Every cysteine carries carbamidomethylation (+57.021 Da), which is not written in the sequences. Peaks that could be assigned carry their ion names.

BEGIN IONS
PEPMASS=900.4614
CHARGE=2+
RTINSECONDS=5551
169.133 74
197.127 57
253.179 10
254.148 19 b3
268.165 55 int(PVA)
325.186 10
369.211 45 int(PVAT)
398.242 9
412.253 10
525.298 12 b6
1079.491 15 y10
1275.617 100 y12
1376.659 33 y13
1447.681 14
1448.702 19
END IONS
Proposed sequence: GVPVATPVFDGANEGEIK
Certainty: 90%
Elemental formula: C80H126N20O27
Monoisotopic mass: 1798.9101 Da
Precursor mass error: -1.0 ppm
Matched intensity: 58%
Residues whose order the peaks leave open: G1-P3, V4-A5, P7-V8, F9-K18

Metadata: The digestion used trypsin. MS instrument: Q Exactive.